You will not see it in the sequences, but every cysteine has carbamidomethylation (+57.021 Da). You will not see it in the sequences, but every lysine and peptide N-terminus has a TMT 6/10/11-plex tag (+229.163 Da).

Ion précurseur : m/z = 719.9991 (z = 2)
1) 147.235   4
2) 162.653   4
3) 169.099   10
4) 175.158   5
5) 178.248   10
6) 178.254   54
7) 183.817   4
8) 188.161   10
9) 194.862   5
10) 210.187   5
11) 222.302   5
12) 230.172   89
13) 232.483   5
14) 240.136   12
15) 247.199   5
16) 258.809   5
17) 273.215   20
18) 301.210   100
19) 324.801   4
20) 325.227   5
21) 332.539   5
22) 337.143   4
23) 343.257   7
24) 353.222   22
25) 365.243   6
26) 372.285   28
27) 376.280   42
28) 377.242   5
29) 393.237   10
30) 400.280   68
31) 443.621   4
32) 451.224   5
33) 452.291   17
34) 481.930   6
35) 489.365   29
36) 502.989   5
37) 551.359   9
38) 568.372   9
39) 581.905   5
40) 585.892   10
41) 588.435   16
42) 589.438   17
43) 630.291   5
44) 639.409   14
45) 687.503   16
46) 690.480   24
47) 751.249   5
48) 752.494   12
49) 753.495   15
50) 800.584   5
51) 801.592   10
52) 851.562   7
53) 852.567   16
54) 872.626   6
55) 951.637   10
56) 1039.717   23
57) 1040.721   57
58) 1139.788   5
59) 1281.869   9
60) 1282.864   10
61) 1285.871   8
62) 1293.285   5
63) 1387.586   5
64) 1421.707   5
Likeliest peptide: AVPAALVVLK
Assignment confidence: near certain, 99%
Competing matches: none found
Bond coverage: 8 of 9
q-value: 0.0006
Protein: Chorismate synthase (aroC, B8FQ92)
Termini: one end was not made by the enzyme
Residues whose order the peaks leave open: P3-A4
Fragment assignments:
ion	m/z
b1	301.210
cleaved tag	230.172
b2	400.280
y1	376.280
y2	489.365
a2	372.285
y8	1039.717
internal-PAAL	353.222
a1	273.215
internal-PAALV	452.291
y3	588.435
y4	687.503
b5	639.409
internal-PAA	240.136
b6	752.494
internal-PA	169.099
b4	568.372
internal-PAALVV	551.359
b7	851.562
y5	800.584

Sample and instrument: The sample was prepared from Desulfitobacterium hafniense DCB-2. Conditions of this sample: strain: DCB-2; material: cells; extract: OFF-Gel peptide fraction; fraction: 12. Protein digestion was performed with trypsin. Instrument: Orbitrap Fusion Lumos, HCD.